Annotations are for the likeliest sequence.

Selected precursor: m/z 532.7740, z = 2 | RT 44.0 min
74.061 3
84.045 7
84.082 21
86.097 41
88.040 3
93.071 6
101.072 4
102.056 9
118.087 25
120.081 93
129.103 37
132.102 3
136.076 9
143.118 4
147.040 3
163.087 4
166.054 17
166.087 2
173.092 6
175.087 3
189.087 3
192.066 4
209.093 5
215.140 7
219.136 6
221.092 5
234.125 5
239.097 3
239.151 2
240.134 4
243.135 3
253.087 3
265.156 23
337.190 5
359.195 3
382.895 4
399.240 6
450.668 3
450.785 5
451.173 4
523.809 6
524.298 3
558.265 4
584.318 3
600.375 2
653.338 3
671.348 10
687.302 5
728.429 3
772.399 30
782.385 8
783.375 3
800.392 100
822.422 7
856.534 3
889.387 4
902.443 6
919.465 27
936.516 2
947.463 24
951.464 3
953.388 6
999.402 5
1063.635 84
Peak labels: y1 (118.087), y2 (265.156), y7 (822.422), y8 (951.464), b2 (243.135), b3 (399.240), b5 (584.318), b6 (671.348), b7 (800.392), b8 (947.463), b6-H2O (653.338), b7-H2O (782.385), b7-NH3 (783.375), a2 (215.140), a7 (772.399), a8 (919.465), immonium E-H2O (84.045), immonium L/I (86.097), immonium Q (101.072), immonium E (102.056), immonium F (120.081)
Candidate: LERQGSEFV 99%
Error: +3.4 ppm
Share of listed intensity explained: 58%
Protein match: CDK5 regulatory subunit-associated protein 2 (CDK5RAP2, Q96SN8)
Protein's organism: Homo sapiens
Neutral mass: 1063.533 Da
Residues the ladder does not order: Q4-G5

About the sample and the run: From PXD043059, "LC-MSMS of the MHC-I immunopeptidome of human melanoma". The sample analysed here came from Homo sapiens. Sample conditions: extract: MHC class I immunoprecipitated peptides. These are peptides measured without any protease digest. Mass spectrometer used: orbitrap.